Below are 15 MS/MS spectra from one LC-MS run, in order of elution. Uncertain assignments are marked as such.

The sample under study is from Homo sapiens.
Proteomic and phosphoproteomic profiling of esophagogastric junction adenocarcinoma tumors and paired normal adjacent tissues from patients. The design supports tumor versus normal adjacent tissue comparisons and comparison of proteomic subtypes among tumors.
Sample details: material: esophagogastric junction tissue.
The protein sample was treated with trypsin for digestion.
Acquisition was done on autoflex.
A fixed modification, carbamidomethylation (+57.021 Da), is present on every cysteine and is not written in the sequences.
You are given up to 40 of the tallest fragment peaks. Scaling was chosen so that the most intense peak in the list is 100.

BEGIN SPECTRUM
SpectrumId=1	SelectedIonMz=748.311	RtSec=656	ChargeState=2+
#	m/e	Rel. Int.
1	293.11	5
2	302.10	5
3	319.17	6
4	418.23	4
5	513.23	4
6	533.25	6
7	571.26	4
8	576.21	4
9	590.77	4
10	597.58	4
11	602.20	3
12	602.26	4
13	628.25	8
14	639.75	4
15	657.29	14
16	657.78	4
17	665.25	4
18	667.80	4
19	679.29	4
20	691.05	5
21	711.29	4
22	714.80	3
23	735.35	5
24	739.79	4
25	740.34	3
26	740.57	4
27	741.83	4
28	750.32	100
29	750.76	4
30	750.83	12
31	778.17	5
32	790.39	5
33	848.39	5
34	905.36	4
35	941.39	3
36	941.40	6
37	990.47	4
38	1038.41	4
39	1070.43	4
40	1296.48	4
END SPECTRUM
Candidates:
  YESGPDGGEEGVSGR [0.60]
Measured neutral mass: 1494.607 Da
Fragment annotation: 319.17 y3, 293.11 b2, 602.26 y13++, 657.78 y14-H2O++

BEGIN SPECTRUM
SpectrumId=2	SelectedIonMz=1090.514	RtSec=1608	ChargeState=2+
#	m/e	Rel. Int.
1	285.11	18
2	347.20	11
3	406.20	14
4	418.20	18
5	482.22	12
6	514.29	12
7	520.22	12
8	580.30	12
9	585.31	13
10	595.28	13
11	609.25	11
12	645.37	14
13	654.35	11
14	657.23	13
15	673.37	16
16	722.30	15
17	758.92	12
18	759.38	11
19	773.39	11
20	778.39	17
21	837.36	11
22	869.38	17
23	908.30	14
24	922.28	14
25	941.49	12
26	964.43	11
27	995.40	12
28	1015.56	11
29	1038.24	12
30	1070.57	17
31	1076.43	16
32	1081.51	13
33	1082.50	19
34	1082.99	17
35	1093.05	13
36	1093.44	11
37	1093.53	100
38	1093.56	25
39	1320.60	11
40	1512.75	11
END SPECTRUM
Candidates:
  LSELAASTSVQEQNTTDEEK [0.90]
Theoretical neutral mass: 2179.0128 Da
Bonds covered: 8 of 19
Measured neutral mass: 2179.013 Da
Residues the ladder does not order: L1-L4, S7-T8, V10-Q11, Q13-T16, D17-K20
Fragment annotation: 869.38 y16++, 1076.43 y9-NH3, 1081.51 precursor-H2O++, 585.31 b6, 520.22 y4, 514.29 b5, 941.49 b10-H2O, 773.39 b8, 1093.44 y9, 654.35 b7-H2O, 1320.60 y11, 964.43 y8

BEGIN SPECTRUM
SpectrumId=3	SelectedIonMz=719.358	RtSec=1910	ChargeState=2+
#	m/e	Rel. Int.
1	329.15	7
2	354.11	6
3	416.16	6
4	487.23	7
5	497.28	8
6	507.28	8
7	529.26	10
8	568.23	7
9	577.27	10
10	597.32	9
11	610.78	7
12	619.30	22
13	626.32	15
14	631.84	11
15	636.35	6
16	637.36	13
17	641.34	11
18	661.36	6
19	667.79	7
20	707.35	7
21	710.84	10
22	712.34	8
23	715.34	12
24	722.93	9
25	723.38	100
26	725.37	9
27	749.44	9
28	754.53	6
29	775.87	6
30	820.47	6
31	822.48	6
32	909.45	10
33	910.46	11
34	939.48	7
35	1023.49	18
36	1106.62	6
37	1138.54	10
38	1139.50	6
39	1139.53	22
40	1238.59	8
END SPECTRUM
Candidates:
  SIVDNWPENHVK [0.99]
Theoretical neutral mass: 1436.7048 Da
Bonds covered: 6 of 11
Measured neutral mass: 1436.701 Da
Residues the ladder does not order: S1-I2, V3-D4, N9-K12
Fragment annotation: 723.38 y6, 619.30 y10++, 1023.49 y8, 626.32 y5, 715.34 b6, 910.46 y7 isotope, 577.27 int. PENHV, 529.26 b5, 710.84 precursor-NH3++, 909.45 y7, 497.28 y4, 610.78 y10-NH3++, 416.16 int. DNW

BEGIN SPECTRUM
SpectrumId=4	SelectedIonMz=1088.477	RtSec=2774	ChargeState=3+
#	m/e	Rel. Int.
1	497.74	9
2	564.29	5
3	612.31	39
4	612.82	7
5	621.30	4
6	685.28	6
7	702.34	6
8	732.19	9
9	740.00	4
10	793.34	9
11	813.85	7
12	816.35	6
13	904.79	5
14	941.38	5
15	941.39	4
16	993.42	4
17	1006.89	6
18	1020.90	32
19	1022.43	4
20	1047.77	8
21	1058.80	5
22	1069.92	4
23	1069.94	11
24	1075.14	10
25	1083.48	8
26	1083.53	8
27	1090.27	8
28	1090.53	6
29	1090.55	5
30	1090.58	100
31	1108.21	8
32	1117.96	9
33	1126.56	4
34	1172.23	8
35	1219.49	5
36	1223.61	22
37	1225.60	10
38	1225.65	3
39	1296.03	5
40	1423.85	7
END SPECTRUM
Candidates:
  TLTHEHLAMTFDCCYCPPPPCQEAISK [0.60]
Measured neutral mass: 3262.409 Da
Fragment annotation: 612.31 y11++, 1020.90 b16++, 1223.61 y11, 1117.96 b18++, 564.29 b5-H2O, 1126.56 y10

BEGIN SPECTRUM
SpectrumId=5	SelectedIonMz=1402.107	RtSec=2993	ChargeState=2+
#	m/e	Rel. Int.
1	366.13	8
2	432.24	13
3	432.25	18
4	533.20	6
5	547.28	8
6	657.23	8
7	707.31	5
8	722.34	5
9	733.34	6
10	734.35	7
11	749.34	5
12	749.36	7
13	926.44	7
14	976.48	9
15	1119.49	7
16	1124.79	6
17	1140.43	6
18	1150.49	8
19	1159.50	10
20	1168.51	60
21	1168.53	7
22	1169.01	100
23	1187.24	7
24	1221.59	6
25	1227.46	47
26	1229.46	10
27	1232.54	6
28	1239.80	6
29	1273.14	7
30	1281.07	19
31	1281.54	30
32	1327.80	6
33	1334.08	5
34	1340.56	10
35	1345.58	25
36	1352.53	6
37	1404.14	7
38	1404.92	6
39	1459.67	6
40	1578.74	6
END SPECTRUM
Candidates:
  [Acetyl]-AEPQPPSGGLTDEAALSCCSDADPSTK [0.90]
Theoretical neutral mass: 2802.1960 Da
Bonds covered: 12 of 26
Measured neutral mass: 2802.199 Da
Residues the ladder does not order: P5-S7, G8-L10, T11-A15, C18-S20, D21-A22, P24-K27
Fragment annotation: 1169.01 y23++ isotope, 1168.51 y23++, 1227.46 y11, 1345.58 y26++, 1281.07 y25++, 432.25 y4, 1159.50 y23-H2O++, 1340.56 y12, 976.48 b10, 547.28 y5, 1232.54 y24++, 733.34 y7, 1140.43 y10, 749.34 b7

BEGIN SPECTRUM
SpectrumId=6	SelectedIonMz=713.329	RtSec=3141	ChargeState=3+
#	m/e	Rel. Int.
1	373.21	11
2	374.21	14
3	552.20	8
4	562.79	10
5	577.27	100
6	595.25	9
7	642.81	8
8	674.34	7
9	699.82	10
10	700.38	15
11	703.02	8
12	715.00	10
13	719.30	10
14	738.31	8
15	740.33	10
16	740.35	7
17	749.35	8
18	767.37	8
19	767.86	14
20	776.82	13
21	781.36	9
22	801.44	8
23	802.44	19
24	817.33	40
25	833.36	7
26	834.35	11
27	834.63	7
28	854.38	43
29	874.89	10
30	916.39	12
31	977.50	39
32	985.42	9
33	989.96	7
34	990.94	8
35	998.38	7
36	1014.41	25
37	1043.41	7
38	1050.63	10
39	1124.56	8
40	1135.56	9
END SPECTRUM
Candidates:
  AAGSPHLTLEFCNYPSSMR [0.90]
Theoretical neutral mass: 2136.9721 Da
Bonds covered: 5 of 18
Measured neutral mass: 2136.965 Da
Residues the ladder does not order: A1-E10, P15-R19
Fragment annotation: 577.27 y5, 854.38 y7, 977.50 b10, 1014.41 y8, 699.82 b13++, 562.79 b11++, 781.36 b14++, 1124.56 b11, 642.81 b12++, 740.35 y6
Probable second peptide in the scan: FHM[Oxidation]VDGNVSGEFTDLVPEK (3+), giving 373.21 y3, 700.38 y6, 817.33 b7, 916.39 b8

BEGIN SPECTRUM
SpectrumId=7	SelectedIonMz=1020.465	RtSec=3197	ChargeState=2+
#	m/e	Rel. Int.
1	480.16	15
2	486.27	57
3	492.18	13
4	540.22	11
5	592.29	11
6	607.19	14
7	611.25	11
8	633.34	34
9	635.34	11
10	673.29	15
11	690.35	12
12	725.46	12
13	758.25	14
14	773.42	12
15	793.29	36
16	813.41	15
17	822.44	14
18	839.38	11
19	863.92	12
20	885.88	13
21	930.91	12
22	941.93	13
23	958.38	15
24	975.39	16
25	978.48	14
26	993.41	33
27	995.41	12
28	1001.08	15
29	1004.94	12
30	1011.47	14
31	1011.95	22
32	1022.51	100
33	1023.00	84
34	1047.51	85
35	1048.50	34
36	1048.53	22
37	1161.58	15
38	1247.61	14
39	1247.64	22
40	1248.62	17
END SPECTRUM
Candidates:
  GTCQCSVSLPDTTFPVDR [0.90]
Theoretical neutral mass: 2038.9088 Da
Bonds covered: 5 of 17
Measured neutral mass: 2038.915 Da
Residues the ladder does not order: G1-C5, S6-V7, S8-L9, P10-T13, P15-R18
Fragment annotation: 1047.51 y9, 486.27 y4, 793.29 b7, 633.34 y5, 993.41 b9, 1247.64 y11, 1011.95 precursor-NH3++, 975.39 b9-H2O, 607.19 b5, 1011.47 precursor-H2O++

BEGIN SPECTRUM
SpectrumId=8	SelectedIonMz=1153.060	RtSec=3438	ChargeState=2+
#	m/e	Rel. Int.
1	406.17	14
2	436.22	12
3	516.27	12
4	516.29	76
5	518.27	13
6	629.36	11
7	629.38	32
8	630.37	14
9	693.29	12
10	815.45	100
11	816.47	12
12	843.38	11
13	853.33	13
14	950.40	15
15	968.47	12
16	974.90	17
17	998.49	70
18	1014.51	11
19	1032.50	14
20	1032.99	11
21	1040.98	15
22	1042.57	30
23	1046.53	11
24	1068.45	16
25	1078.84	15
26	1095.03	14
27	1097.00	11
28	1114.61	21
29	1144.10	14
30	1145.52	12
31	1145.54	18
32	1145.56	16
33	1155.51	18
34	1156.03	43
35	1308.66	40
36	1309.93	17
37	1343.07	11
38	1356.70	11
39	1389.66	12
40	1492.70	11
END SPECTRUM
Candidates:
  IQCCTSTVNQAQVWIGGNLR [0.90]
Theoretical neutral mass: 2304.1103 Da
Bonds covered: 6 of 19
Measured neutral mass: 2304.105 Da
Residues the ladder does not order: I1-Q2, C3-V8, N9-A11, Q12-V13, G16-R20
Fragment annotation: 815.45 y7, 516.29 y5, 629.38 y6, 1042.57 y9, 950.40 b8, 1032.50 y18++

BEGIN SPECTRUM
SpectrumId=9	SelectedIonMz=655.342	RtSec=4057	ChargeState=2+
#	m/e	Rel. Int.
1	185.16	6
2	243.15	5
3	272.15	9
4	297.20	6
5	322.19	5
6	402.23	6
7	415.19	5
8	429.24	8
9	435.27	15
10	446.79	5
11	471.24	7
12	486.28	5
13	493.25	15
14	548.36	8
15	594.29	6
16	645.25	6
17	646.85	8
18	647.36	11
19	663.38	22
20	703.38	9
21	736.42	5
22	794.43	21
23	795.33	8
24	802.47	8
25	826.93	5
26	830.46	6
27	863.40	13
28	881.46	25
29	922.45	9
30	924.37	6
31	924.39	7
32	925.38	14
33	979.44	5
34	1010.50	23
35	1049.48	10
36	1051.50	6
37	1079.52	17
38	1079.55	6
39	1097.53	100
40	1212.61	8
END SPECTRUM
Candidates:
  VISESMDILFR [0.99]
Theoretical neutral mass: 1308.6748 Da
Bonds covered: 8 of 10
Measured neutral mass: 1308.669 Da
Residues the ladder does not order: V1-I2, F10-R11
Fragment annotation: 1097.53 y9, 881.46 y7, 1010.50 y8, 663.38 y5, 794.43 y6, 1079.52 y9-H2O, 435.27 y3, 429.24 b4, 548.36 y4, 185.16 a2, 322.19 y2

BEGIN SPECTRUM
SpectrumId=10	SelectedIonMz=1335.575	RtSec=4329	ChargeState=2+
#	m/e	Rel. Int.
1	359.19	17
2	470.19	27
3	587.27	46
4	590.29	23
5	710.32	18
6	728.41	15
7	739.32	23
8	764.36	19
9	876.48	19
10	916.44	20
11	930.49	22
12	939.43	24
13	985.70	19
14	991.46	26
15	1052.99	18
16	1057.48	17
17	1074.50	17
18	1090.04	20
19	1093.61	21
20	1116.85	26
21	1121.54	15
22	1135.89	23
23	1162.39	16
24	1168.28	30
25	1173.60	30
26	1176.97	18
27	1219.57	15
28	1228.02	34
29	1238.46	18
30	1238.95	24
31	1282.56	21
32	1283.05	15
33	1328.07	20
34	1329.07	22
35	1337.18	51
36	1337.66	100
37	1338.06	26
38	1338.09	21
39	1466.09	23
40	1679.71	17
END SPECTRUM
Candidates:
  NSASQVASSLENMDMNPECFVSPR [0.60]
Measured neutral mass: 2669.135 Da
Fragment annotation: 587.27 b6, 470.19 b5-H2O, 991.46 y8, 1074.50 b11, 1057.48 b11-NH3, 1679.71 b16

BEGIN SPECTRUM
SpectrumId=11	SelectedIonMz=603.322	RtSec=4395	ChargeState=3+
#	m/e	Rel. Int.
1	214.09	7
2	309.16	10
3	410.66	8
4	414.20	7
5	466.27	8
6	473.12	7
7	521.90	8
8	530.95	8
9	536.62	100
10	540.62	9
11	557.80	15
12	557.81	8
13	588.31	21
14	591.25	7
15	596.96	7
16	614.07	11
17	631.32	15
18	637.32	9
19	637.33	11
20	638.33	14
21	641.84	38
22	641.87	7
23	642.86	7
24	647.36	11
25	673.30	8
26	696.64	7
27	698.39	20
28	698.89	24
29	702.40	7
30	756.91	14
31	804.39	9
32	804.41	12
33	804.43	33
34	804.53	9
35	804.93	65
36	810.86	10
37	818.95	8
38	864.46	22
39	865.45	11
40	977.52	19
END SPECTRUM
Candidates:
  SLPDIPAHLNIFSEVR [0.90]
Theoretical neutral mass: 1806.9628 Da
Bonds covered: 6 of 15
Measured neutral mass: 1806.944 Da
Residues the ladder does not order: S1-L2, P3-D4, P6-A7, H8-L9, N10-I11, F12-R16
Fragment annotation: 641.84 y11++, 804.43 y14++, 698.89 y12++ isotope, 864.46 y7, 698.39 y12++, 631.32 int. PDIPAH, 637.33 y5, 557.81 y9++

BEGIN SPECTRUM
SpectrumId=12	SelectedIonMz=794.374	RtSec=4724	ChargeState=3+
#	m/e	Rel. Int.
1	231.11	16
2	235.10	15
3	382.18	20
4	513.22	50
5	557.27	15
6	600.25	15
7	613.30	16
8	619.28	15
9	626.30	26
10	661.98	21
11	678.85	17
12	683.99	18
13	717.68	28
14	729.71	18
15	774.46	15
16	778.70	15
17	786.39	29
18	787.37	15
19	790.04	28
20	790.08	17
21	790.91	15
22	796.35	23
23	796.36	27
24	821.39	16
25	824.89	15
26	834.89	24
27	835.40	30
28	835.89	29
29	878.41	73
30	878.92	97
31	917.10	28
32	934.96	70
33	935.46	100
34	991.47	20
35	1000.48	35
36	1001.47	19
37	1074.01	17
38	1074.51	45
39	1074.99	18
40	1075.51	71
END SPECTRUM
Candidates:
  SFFMISPTDQQVHCWAWLK [0.90]
Theoretical neutral mass: 2380.1133 Da
Bonds covered: 7 of 18
Measured neutral mass: 2380.100 Da
Residues the ladder does not order: S1-F2, T8-V12, H13-K19
Fragment annotation: 935.46 y15++ isotope, 878.92 y14++ isotope, 878.41 y14++, 934.96 y15++, 513.22 b4, 1000.48 y7, 786.39 y12++, 626.30 b5, 834.89 y13++, 991.47 y16-H2O++, 382.18 b3, 1074.01 y17++, 235.10 b2

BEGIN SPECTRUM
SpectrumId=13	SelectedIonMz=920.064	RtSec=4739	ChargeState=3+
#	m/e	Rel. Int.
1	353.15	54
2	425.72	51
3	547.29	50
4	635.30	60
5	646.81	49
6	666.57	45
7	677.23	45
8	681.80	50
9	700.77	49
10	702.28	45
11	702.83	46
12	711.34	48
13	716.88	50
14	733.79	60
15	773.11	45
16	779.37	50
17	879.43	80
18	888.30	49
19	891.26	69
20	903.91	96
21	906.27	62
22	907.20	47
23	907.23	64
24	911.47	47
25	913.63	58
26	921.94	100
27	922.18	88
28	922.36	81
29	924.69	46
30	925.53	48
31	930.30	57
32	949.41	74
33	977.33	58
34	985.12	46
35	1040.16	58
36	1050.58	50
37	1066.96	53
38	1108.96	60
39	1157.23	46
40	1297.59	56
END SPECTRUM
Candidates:
  EEGYTDPAM[Oxidation]AAQDAMVLWEACQQK [0.35]
  EEGYTDPAMAAQDAM[Oxidation]VLWEACQQK [0.25]
These differ only in where the modification sits.
Measured neutral mass: 2757.170 Da
Fragment annotation under the best match: 949.41 y7, 646.81 y10++

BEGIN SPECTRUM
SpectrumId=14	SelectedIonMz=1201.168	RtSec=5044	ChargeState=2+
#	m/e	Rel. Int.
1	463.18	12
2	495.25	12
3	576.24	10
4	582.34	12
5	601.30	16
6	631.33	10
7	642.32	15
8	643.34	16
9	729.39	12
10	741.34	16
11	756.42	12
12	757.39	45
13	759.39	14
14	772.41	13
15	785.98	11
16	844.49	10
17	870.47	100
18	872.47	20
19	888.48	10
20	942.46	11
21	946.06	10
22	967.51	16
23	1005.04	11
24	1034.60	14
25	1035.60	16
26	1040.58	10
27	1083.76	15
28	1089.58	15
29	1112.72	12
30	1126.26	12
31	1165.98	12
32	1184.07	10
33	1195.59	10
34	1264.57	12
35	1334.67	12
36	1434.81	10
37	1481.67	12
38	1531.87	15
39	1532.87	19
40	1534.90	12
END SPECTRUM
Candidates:
  LVGGADLMLPGLVMPPAGLPQVQK [0.60]
Measured neutral mass: 2400.321 Da
Fragment annotation: 870.47 b9, 757.39 b8, 1532.87 y15 isotope, 967.51 b10, 1531.87 y15, 1034.60 y10, 729.39 a8, 888.48 y17++, 1434.81 y14

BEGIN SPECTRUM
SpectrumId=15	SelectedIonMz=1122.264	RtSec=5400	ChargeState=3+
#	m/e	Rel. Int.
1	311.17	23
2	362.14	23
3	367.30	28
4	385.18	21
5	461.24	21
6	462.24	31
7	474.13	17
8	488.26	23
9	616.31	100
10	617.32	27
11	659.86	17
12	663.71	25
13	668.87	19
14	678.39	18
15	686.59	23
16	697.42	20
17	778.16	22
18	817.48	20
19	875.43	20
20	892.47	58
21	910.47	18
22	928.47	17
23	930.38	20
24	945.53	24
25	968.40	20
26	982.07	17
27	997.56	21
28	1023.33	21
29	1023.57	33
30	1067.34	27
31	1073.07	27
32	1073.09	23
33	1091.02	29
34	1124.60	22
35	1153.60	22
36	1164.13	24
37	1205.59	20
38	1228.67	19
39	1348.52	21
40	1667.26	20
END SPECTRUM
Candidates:
  GALYTGFSILVTLLLAGQATTAYFLYQQQGR [0.60]
Measured neutral mass: 3363.770 Da
Fragment annotation: 616.31 y5, 892.47 y7, 1023.57 b10, 488.26 y4, 875.43 y7-NH3, 910.47 b9